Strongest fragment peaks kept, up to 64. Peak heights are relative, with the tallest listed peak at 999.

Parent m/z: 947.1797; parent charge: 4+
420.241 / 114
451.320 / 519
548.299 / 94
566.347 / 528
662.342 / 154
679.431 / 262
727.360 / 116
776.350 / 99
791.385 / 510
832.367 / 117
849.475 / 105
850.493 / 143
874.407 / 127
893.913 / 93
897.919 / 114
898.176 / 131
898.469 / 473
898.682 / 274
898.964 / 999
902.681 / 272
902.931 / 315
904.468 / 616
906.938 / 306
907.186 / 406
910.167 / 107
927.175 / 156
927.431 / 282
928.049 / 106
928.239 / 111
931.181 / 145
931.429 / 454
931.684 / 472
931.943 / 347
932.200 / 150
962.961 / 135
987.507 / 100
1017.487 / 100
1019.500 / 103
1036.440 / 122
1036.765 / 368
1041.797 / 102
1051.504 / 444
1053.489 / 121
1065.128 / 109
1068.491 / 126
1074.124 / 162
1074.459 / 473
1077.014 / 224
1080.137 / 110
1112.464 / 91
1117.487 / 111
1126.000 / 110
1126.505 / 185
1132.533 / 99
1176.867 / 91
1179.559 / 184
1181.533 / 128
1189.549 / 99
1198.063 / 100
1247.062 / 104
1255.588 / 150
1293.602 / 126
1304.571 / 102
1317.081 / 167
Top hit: [+304.2071]-DQNELM[+15.9949]QNNQDLDNIEHMEHS[+79.9663]GNIDK[+304.2071] (99%)
Calculated monoisotopic mass: 3784.6955 Da
Precursor error: -1.5 ppm
Bond coverage: 16 of 25
Protein's organism: Plasmodium falciparum
Precursor neutral mass: 3784.690 Da
Residues the ladder does not order: N9-Q10, L12-E16, H17-H20, G22-N23
Marked peaks:
451.320: y1
566.347: y2
679.431: y3
850.493: y5
1017.487: y6
776.350: y10²⁺
1068.491: y15²⁺
1126.000: y16²⁺
1247.062: y18²⁺
1080.137: y24³⁺
420.241: b1
548.299: b2
662.342: b3
791.385: b4
904.468: b5
1051.504: b6
1179.559: b7
1293.602: b8
1074.124: b24³⁺
1112.464: b25³⁺
727.360: y10-H3PO4²⁺
962.961: y14-H3PO4²⁺
1019.500: y15-H3PO4²⁺
1077.014: y16-H3PO4²⁺
1117.487: y16-NH3²⁺
1198.063: y18-H3PO4²⁺
987.507: b6-CH4SO
931.181: precursor-CH4SO⁴⁺
931.429: precursor-CH4SO⁴⁺ isotope
931.684: precursor-CH4SO⁴⁺ 2nd isotope
1074.459: b24³⁺ isotope
1126.505: y16²⁺ isotope

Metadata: Organism(s): Plasmodium falciparum 3D7. Proteins were cut into peptides with trypsin. Tandem mass spectra were obtained on Orbitrap Eclipse by means of CID fragmentation.